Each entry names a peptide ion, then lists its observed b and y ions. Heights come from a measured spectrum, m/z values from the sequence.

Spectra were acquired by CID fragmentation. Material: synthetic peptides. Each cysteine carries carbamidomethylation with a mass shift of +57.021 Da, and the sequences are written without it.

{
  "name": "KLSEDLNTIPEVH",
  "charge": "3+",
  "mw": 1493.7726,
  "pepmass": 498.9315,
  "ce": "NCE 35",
  "masses": [156.077,241.124,242.186,255.145,287.148,297.666,329.218,343.690,348.190,384.188,400.711,405.211,451.235,458.261,461.753,481.241,507.777,519.267,556.303,573.288,594.325,620.825,627.304,670.359,683.846,686.372,695.372,800.415,809.415,901.463,1014.547,1166.569,1240.642],
  "heights": [1,6,1,1,1,1,1,1,1,1,2,2,8,1,1,100,20,1,1,3,3,2,10,1,1,3,1,2,1,10,2,1,1],
  "ion": ["y1+","y4++","b2+","y2+","b5++","y5++","b3+","b6++","y6++","y3+","b7++","y7++","b8++","b4+","y8++","y4+","b9++","y9++","b10++","b5+","y5+","b11++","y11++","b12++","y12++","b6+","y6+","b7+","y7+","b8+","b9+","y10+","b11+"]
}

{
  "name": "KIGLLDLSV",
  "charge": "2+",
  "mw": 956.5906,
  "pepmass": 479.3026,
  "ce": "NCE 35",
  "masses": [205.118,242.186,263.192,299.208,318.202,377.247,412.292,420.763,433.229,525.376,546.313,640.403,659.397,716.419,753.487,829.503,840.519],
  "heights": [61,7,1,2,9,4,45,31,60,68,31,15,3,16,100,1,73],
  "ion": ["y2+","b2+","b5++","b3+","y3+","b7++","b4+","b8++","y4+","b5+","y5+","b6+","y6+","y7+","b7+","y8+","b8+"]
}

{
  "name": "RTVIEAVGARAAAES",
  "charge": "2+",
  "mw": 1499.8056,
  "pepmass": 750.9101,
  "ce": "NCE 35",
  "masses": [235.092,258.156,306.130,338.175,357.224,377.167,385.232,416.220,448.204,449.261,470.309,516.259,527.312,562.830,598.349,599.351,604.305,622.336,633.867,670.388,675.342,698.389,732.363,769.457,826.478,831.432,897.515,902.469,1031.512,1053.616,1124.653,1144.596,1195.691,1243.664,1266.728,1344.712,1395.770],
  "heights": [1,1,1,1,1,1,1,1,1,1,3,1,7,3,6,15,3,2,5,7,6,100,11,8,3,3,4,17,4,1,1,3,3,4,1,6,1],
  "ion": ["y2+","b2+","y3+","y7++","b3+","y4+","b7++","y9++","y5+","b9++","b4+","y11++","b10++","b11++","b12++","b5+","y6+","y13++","b13++","b6+","y7+","b14++","y8+","b7+","b8+","y9+","b9+","y10+","y11+","b10+","b11+","y12+","b12+","y13+","b13+","y14+","b14+"]
}

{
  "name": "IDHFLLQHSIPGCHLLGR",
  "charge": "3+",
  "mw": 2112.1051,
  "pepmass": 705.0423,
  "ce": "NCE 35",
  "masses": [229.118,232.140,257.126,298.187,345.224,366.177,370.211,378.203,406.713,434.240,455.240,458.309,502.769,511.782,513.246,546.285,555.298,595.367,602.827,623.827,626.330,651.354,739.414,744.399,755.398,800.941,812.420,828.409,867.472,874.475,884.951,909.472,941.493,943.004,1000.518,1004.531,1022.556,1091.563,1109.588,1204.647,1246.647,1301.700,1358.722,1518.752],
  "heights": [1,2,1,5,3,6,1,2,4,3,56,5,10,4,8,31,8,14,22,21,15,7,7,11,4,12,7,4,13,21,7,100,7,7,3,3,6,3,5,8,1,1,1,1],
  "ion": ["b2+","y2+","b4++","y5++","y3+","b3+","b6++","y6++","y7++","b7++","y8++","y4+","b8++","y9++","b4+","b9++","y10++","y5+","b10++","y11++","b5+","b11++","b6+","y13++","y6+","y14++","y7+","b14++","b7+","y15++","b15++","y8+","b16++","y16++","y17++","b8+","y9+","b9+","y10+","b10+","y11+","b11+","b12+","b13+"]
}

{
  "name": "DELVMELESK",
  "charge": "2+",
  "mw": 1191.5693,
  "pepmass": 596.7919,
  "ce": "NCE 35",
  "masses": [234.145,245.077,303.161,358.161,363.187,418.215,457.229,474.757,476.271,539.278,588.270,605.314,717.312,736.355,830.396,835.423,948.507,959.439,1046.471,1077.550],
  "heights": [5,24,1,44,10,1,51,6,11,1,71,17,9,100,11,50,33,11,4,1],
  "ion": ["y2+","b2+","y5++","b3+","y3+","y7++","b4+","y8++","y4+","y9++","b5+","y5+","b6+","y6+","b7+","y7+","y8+","b8+","b9+","y9+"]
}

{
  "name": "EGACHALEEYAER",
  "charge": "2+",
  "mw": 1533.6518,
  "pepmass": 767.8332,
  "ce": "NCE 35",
  "masses": [258.108,304.162,375.199,418.139,490.738,499.206,538.262,555.198,559.267,616.256,626.235,639.283,667.305,674.801,680.777,703.312,739.319,796.347,868.362,909.431,980.468,997.404,1117.527,1160.468,1231.505,1277.558,1348.595,1360.547,1405.616],
  "heights": [1,6,10,3,1,1,41,21,20,4,32,44,37,20,1,78,27,57,15,85,100,17,47,7,5,4,1,10,1],
  "ion": ["b3+","y2+","y3+","b4+","y8++","b9++","y4+","b5+","y9++","b11++","b6+","y10++","y5+","y11++","b12++","y12++","b7+","y6+","b8+","y7+","y8+","b9+","y9+","b10+","b11+","y10+","y11+","b12+","y12+"]
}

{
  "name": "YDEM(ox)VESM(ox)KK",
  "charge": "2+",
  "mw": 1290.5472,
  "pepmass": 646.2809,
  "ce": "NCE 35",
  "masses": [275.208,279.098,369.197,408.140,422.243,442.714,507.236,509.275,555.176,564.749,573.228,638.318,654.244,737.386,783.287,870.319,884.422,1013.464,1017.354,1128.491,1145.449],
  "heights": [4,16,1,11,5,11,100,39,15,30,6,39,4,31,11,2,19,8,4,2,5],
  "ion": ["y2+","b2+","y6++","b3+","y3+","y7++","y8++","y4+","b4+","y9++","b9++","y5+","b5+","y6+","b6+","b7+","y7+","y8+","b8+","y9+","b9+"]
}

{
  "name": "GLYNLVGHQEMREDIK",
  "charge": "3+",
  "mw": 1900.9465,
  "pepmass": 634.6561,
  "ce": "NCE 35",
  "masses": [260.197,334.176,375.224,396.208,427.730,448.219,460.729,491.759,504.266,524.758,556.280,561.303,593.288,621.798,621.800,660.367,660.372,671.333,717.393,727.875,764.372,784.896,791.408,821.886,854.452,866.428,878.428,920.451,982.510,1048.509,1111.553,1242.590,1242.594,1341.658],
  "heights": [12,1,1,1,1,1,1,1,1,1,1,2,2,8,8,1,1,11,1,5,1,12,1,100,1,16,5,1,1,1,1,1,1,1],
  "ion": ["y2+","b3+","y3+","y6++","b8++","b4+","y7++","b9++","y4+","y8++","b10++","b5+","y9++","y10++","b11++","y5+","b6+","y11++","b7+","y12++","b13++","y13++","y6+","b14++","b8+","y14++","b15++","y7+","b9+","y8+","b10+","y10+","b11+","y11+"]
}